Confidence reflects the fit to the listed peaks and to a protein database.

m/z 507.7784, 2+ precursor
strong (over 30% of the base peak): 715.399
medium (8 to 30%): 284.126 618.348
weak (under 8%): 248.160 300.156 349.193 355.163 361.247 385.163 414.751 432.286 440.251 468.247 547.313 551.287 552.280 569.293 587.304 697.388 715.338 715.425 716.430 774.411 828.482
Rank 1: DALPADALTK
Confidence: secure, 99%
Modified residues: none
Elemental formula: C44H75N11O16
Precursor error: +2.9 ppm
Bonds covered: 7 of 9
Protein match: ABC transporter, periplasmic substrate-binding protein, hypothetical (BruAb1_0010, Q57G01)
Location: 397-406
Assignments:
248.160 → y(2)
284.126 → int(PAD)
300.156 → b(3)
349.193 → y(7)-H2O^2
355.163 → int(PADA)
361.247 → y(3)
414.751 → y(8)^2
432.286 → y(4)
440.251 → a(5)
468.247 → b(5)
547.313 → y(5)
569.293 → int(PADALT)
618.348 → y(6)
697.388 → y(7)-H2O
715.399 → y(7)
828.482 → y(8)

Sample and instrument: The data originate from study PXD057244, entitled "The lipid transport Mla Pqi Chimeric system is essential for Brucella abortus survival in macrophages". The sample under study is from Brucella abortus. Recorded for this sample: material: cell lysate; extract: Strep-tag affinity pull-down of MpcA (MagStrep XT beads). The enzyme used for digestion was trypsin. Instrument: timsTOF Pro.